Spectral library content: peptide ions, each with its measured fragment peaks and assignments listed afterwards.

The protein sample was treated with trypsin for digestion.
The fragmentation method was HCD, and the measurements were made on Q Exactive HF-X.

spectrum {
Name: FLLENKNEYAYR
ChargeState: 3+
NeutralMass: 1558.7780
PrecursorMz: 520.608
peak,m/z (Th),relative abundance %,ion
1,120.083,100,imm(F)
2,129.104,20,
3,136.078,22,imm(Y)
4,143.120,90,
5,147.115,11,
6,171.115,36,
7,173.131,33,
8,175.121,23,y1+
9,177.105,17,
10,185.168,20,
11,201.126,14,
12,215.142,11,
13,226.122,8,
14,233.168,57,a2+
15,240.138,19,
16,258.148,22,
17,261.163,23,b2+
18,325.228,9,
19,375.216,42,
20,376.208,11,
21,409.227,9,y3+
22,504.248,17,
23,505.251,23,
24,511.271,9,
25,529.265,12,y8++
26,572.291,12,y4+
27,584.781,9,y9-H2O++
28,641.817,9,y10-NH3++
29,650.329,28,y10++
30,667.315,26,
31,668.317,63,
32,669.320,76,
33,701.327,8,y5+
34,702.388,10,
35,749.430,22,
36,781.403,12,
37,782.406,25,
38,815.378,21,y6+
39,868.436,25,
40,869.438,77,
}
Chance of being right: 99%

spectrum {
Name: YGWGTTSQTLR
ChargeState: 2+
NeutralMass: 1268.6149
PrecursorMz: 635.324
peak,m/z (Th),relative abundance %,ion
1,119.083,48,
2,120.082,17,
3,131.120,12,
4,136.078,34,imm(Y)
5,159.094,76,imm(W)
6,169.100,14,
7,175.122,15,y1+
8,195.079,20,
9,200.143,11,
10,226.122,68,
11,230.117,47,
12,242.153,18,
13,244.111,12,
14,267.120,11,
15,339.208,30,
16,423.721,12,y8-NH3++
17,438.277,13,
18,439.280,13,
19,487.269,24,
20,488.272,25,
21,500.293,14,y4-NH3+
22,511.807,12,
23,519.817,20,
24,520.319,65,
25,600.356,18,
26,601.359,26,
27,604.351,13,y5+
28,699.426,18,
29,700.428,35,
30,705.398,20,y6+
31,806.449,17,y7+
32,813.514,28,
33,814.516,29,
34,846.437,13,y8-NH3+
35,863.469,62,y8+
36,903.454,20,
37,999.581,18,
38,1038.628,40,
39,1039.630,100,
40,1106.576,13,y10+
}
Chance of being right: 99%

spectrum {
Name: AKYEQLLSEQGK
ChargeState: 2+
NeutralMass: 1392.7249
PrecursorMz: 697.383
peak,m/z (Th),relative abundance %,ion
1,102.057,7,imm(E)
2,129.104,70,y1-H2O+
3,136.077,7,imm(Y)
4,143.120,100,
5,147.115,8,y1+
6,200.142,27,b2+
7,204.137,12,y2+
8,213.126,16,
9,230.153,11,
10,240.138,13,
11,258.148,16,
12,332.197,8,y3+
13,345.195,5,b3-H2O+
14,363.208,10,b3+
15,369.182,31,
16,387.192,12,
17,404.219,5,
18,461.242,6,y4+
19,470.231,7,
20,532.280,9,
21,548.274,22,y5+
22,550.260,8,
23,621.297,7,
24,643.314,5,
25,660.341,11,
26,661.360,18,y6+
27,669.401,8,
28,679.387,8,
29,688.871,6,parent-NH3++
30,773.427,17,
31,774.443,16,y7+
32,844.464,20,
33,846.481,5,b7+
34,885.478,5,y8-NH3+
35,902.507,9,y8+
36,1007.530,19,
37,1031.550,15,y9+
38,1136.574,19,
39,1194.616,30,y10+
40,1223.606,20,
}
Chance of being right: 99%

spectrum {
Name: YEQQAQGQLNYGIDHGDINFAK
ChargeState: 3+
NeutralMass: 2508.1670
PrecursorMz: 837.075
peak,m/z (Th),relative abundance %,ion
1,101.073,69,imm(Q)
2,136.078,94,imm(Y)
3,147.115,34,y1+
4,218.153,28,y2+
5,240.101,55,
6,257.128,47,int(QQ)
7,265.122,86,a2+
8,276.160,25,
9,293.117,70,b2+
10,300.160,63,
11,311.139,34,
12,314.178,44,
13,368.161,26,
14,389.245,43,
15,421.178,51,b3+
16,438.207,26,
17,439.200,24,
18,447.231,48,
19,448.233,69,
20,537.320,35,
21,561.319,33,
22,620.276,26,b5+
23,690.363,24,
24,732.360,30,y13++
25,733.702,39,
26,764.406,29,y7+
27,788.903,36,y14++
28,825.434,27,
29,881.443,100,y16++
30,901.464,35,y8+
31,936.962,57,y17-NH3++
32,945.475,24,y17++
33,975.496,28,
34,980.995,68,y18++
35,1016.494,40,y9+
36,1036.514,40,y19-NH3++
37,1046.532,26,
38,1100.541,25,y20-NH3++
39,1186.602,38,y11+
40,1349.669,24,y12+
}
Chance of being right: 99%

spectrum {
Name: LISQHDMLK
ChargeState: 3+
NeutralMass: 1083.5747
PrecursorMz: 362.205
peak,m/z (Th),relative abundance %,ion
1,105.068,14,
2,110.073,11,imm(H)
3,120.083,8,
4,129.104,27,y1-H2O+
5,130.088,23,y1-NH3+
6,136.078,7,
7,147.115,43,y1+
8,157.136,56,
9,175.121,19,
10,185.131,40,
11,199.183,38,a2+
12,216.101,10,
13,231.117,6,
14,242.152,6,
15,245.128,8,y4-NH3++
16,249.162,5,
17,253.097,10,
18,260.200,5,y2+
19,262.154,10,
20,322.170,7,y5++
21,345.181,5,
22,372.230,9,
23,377.689,10,y6-NH3++
24,384.140,8,int(HDM)
25,391.243,8,y3+
26,403.193,10,
27,408.193,8,
28,425.221,49,
29,429.717,22,y7++
30,446.241,8,
31,468.191,11,int(SQHD)
32,485.313,6,
33,497.225,6,int(HDML)
34,506.271,10,y4+
35,538.306,100,
36,599.232,10,
37,609.344,98,
38,643.333,22,y5+
39,712.318,7,
40,858.426,8,y7+
}
Chance of being right: 99%

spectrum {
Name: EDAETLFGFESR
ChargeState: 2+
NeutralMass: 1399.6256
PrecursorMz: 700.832
peak,m/z (Th),relative abundance %,ion
1,102.057,14,a1+
2,104.055,7,
3,120.083,34,imm(F)
4,175.122,7,y1+
5,199.074,7,
6,201.090,19,int(AE)
7,213.090,7,
8,217.085,7,a2+
9,219.152,45,
10,227.069,11,b2-H2O+
11,245.080,23,b2+
12,247.147,29,
13,262.155,22,y2+
14,270.112,8,
15,284.128,8,int(AET-H2O)
16,298.108,18,b3-H2O+
17,302.138,7,int(AET)
18,316.118,19,b3+
19,378.188,6,
20,391.199,10,y3+
21,399.156,10,
22,417.169,6,a4+
23,427.152,7,b4-H2O+
24,445.163,6,b4+
25,510.189,20,
26,512.242,5,
27,528.200,18,b5-H2O+
28,535.262,9,
29,538.269,10,y4+
30,595.291,75,y5+
31,623.270,6,
32,664.307,11,
33,742.362,100,y6+
34,855.448,42,y7+
35,891.437,13,
36,956.497,50,y8+
37,1022.478,10,
38,1085.538,16,y9+
39,1153.520,16,
40,1156.581,12,y10+
}
Chance of being right: 99%